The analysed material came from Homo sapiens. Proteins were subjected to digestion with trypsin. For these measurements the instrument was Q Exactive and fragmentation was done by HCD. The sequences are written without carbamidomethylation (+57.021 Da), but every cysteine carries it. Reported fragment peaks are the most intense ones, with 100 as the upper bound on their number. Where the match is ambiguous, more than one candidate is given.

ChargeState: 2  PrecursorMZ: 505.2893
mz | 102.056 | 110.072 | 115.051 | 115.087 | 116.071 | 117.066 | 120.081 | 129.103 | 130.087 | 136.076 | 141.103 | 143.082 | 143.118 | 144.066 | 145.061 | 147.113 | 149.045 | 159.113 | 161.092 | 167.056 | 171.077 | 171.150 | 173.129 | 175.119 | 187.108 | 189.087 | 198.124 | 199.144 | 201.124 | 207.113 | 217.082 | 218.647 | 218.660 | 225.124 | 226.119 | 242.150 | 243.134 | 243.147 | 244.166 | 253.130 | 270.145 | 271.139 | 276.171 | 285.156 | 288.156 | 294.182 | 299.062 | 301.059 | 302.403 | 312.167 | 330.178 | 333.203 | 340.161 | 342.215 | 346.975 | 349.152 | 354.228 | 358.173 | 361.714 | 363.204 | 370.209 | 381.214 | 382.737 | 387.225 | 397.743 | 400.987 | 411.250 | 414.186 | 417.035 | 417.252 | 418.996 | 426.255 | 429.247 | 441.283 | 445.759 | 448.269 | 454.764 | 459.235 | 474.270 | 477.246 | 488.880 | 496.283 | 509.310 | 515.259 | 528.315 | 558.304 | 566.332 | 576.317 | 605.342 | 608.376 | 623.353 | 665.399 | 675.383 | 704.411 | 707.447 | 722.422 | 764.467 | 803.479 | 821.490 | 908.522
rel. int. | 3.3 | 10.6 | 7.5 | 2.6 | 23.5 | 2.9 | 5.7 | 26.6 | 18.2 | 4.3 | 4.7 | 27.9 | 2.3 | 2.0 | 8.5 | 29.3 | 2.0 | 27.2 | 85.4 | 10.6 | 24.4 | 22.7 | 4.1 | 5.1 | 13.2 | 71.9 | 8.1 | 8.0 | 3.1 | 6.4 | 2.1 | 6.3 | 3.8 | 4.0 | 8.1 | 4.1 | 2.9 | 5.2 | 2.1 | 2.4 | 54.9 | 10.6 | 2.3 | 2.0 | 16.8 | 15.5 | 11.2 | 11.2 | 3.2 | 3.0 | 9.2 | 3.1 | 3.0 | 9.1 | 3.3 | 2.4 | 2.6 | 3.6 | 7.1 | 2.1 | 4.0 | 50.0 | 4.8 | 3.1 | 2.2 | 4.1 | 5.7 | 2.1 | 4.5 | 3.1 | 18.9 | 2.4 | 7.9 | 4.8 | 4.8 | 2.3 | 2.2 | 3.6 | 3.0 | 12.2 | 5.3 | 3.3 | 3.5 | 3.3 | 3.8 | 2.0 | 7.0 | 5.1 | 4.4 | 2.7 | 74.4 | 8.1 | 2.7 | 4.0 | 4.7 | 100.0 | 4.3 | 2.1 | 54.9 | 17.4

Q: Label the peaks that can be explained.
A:
| m/z | ion |
|---|---|
| 147.11 | y1 +K |
| 294.18 | y2 +F |
| 381.21 | y3 +S |
| 623.35 | y4 +K(gg) |
| 722.42 | y5 +V |
| 361.71 | y5^2+ |
| 821.49 | y6 +V |
| 411.25 | y6^2+ |
| 908.52 | y7 +S |
| 454.76 | y7^2+ |
| 189.09 | b2 +TS |
| 288.16 | b3 +V |
| 387.23 | b4 +V |
| 129.10 | y1-H2O |
| 130.09 | y1-NH3 |
| 276.17 | y2-H2O |
| 363.20 | y3-H2O |
| 605.34 | y4-H2O |
| 704.41 | y5-H2O |
| 803.48 | y6-H2O |
| 445.76 | y7-H2O^2+ |
| 171.08 | b2-H2O |
| 270.15 | b3-H2O |
| 161.09 | a2 |
| 496.28 | precursor-H2O^2+ |
| 159.11 | internal-SV-CO |
| 171.15 | internal-VV-CO |
| 187.11 | internal-SV |
| 199.14 | internal-VV |
| 312.17 | internal-K(gg)S-H2O |
| 330.18 | internal-K(gg)S |
| 342.22 | internal-VK(gg) |
| 429.25 | internal-VK(gg)S |
| 441.28 | internal-VVK(gg) |
| 459.24 | internal-K(gg)SF-H2O |
| 477.25 | internal-K(gg)SF |
| 528.32 | internal-SVVK(gg) |
| 576.32 | internal-VK(gg)SF |
| 120.08 | F immonium |

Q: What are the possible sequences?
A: TSVVK(gg)SFK, firm